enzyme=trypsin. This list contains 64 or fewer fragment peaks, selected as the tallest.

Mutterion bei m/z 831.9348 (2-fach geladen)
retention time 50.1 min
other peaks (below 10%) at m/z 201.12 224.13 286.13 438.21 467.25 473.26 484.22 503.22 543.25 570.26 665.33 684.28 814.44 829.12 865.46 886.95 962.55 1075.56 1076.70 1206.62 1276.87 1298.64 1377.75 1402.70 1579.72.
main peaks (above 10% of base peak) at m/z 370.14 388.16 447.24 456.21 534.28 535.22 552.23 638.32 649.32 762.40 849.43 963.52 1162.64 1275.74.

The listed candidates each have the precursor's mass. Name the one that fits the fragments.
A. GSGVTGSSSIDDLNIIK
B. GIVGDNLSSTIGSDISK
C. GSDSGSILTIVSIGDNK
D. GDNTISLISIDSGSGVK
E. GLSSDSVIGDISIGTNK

D, which is GDNTISLISIDSGSGVK. b and y ions matched to peaks: 0 for A, 0 for B, 1 for C, 10 for D and 1 for E.

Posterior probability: 99%
Fragment ions: 447.24 [y5] | 534.28 [y6 +S] | 649.32 [y7 +D] | 762.40 [y8 +I] | 849.43 [y9 +S] | 962.55 [y10 +I] | 1075.56 [y11 +L] | 1162.64 [y12 +S] | 1275.74 [y13 +I] | 814.44 [b8] | 473.26 [y10-NH3²⁺] | 370.14 [b4-H2O] | 484.22 [b5-NH3] | 570.26 [b6-H2O] | 201.12 [internal IS]